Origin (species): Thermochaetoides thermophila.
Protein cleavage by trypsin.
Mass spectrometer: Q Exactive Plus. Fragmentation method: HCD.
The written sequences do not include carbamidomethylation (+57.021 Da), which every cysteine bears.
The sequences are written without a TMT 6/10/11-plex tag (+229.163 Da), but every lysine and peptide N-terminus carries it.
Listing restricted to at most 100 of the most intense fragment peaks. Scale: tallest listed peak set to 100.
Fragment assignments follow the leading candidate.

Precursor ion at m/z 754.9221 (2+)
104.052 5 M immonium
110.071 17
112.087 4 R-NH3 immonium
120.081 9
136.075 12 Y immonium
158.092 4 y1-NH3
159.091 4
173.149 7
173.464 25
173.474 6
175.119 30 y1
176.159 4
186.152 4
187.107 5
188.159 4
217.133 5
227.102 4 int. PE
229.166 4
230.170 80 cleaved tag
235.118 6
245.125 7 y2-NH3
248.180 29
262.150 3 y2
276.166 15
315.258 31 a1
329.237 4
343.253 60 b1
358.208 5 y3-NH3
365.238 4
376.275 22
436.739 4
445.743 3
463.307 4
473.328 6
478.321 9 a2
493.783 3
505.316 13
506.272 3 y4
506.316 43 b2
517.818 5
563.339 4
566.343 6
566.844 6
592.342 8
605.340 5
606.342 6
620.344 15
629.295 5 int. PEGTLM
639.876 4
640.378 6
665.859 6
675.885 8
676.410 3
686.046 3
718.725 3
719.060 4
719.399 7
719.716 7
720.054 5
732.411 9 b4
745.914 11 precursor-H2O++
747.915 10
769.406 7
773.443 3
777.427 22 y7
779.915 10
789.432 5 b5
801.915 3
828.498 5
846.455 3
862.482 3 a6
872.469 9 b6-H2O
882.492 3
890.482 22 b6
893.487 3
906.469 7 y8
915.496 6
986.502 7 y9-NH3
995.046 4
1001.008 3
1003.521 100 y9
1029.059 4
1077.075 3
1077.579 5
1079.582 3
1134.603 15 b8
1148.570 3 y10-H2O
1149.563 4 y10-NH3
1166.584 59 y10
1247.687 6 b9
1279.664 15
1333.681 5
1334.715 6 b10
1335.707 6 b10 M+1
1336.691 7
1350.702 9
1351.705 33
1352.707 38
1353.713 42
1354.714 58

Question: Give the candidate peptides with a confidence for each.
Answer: LYPEGTLMLSR
Est. probability: 0.99

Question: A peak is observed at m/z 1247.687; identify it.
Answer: m/z 1247.687 corresponds to b9, i.e. the first 9 residues (LYPEGTLML), charge 1+.

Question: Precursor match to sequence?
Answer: Calc. m/z 754.9208, error +1.7 ppm.

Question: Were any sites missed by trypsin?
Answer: No.

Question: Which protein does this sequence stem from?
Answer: V-type proton ATPase subunit (CTHT_0006530, G0RYF7, Chaetomium thermophilum), residues 247 to 257.